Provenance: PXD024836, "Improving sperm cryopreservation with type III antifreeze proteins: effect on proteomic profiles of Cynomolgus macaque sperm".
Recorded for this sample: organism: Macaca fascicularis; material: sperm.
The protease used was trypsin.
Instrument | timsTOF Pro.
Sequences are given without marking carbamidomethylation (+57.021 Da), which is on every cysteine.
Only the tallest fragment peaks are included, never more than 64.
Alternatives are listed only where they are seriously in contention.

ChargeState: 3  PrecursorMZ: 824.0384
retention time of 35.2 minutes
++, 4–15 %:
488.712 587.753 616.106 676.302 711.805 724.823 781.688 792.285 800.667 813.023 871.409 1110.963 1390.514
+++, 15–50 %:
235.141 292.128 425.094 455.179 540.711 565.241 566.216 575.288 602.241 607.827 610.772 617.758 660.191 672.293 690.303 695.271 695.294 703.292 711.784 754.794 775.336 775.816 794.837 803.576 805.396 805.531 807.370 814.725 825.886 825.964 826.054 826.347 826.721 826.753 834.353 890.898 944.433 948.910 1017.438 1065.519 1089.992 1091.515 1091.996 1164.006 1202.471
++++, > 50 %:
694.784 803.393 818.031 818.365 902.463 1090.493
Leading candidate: QYYQEQHQNWYVIDGFHSK
Match confidence: 90%
Modified residues: none
Chemical formula: C114H152N30O33
Theoretical neutral mass: 2469.1138 Da
Share of listed intensity explained: 46%
Bonds covered: 7 of 18
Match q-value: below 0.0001
Labelled peaks: 818.37 = prec-NH3³⁺, 902.46 = y8, 694.78 = b10-NH3²⁺, 1090.49 = y17²⁺ isotope, 803.39 = y7, 818.03 = prec-H2O³⁺, 292.13 = b2, 1089.99 = y17²⁺, 575.29 = y5, 834.35 = b12²⁺, 703.29 = b10²⁺, 1065.52 = y9, 807.37 = y13-NH3²⁺, 566.22 = b4-NH3, 890.90 = b13²⁺, 944.43 = y15²⁺, 775.82 = b11-H2O²⁺, 1202.47 = b9-NH3